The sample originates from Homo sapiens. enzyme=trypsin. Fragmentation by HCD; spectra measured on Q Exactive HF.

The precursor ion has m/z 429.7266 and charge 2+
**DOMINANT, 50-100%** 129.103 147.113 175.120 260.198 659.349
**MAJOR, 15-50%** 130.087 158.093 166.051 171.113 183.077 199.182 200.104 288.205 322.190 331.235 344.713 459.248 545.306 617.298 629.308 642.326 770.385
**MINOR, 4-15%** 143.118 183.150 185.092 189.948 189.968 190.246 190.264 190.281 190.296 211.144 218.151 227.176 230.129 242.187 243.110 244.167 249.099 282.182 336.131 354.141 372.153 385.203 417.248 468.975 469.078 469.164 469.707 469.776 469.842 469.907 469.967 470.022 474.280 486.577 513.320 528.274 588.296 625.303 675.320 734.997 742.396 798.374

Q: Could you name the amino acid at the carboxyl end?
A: Arginine, R.

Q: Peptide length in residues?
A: Length: 7 residues.

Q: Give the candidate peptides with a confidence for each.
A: AQNQELR - firm, 99%

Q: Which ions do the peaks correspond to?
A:
mz,ion
158.093,y1-NH3
175.120,y1
183.077,b2-NH3
200.104,b2
288.205,y2
354.141,internal NQE-H2O
372.153,internal NQE
385.203,y6-H2O^2
417.248,y3
545.306,y4
642.326,y5-NH3
659.349,y5
770.385,y6-NH3

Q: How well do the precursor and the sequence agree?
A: We calculate m/z 429.7250, so the error is +3.6 ppm.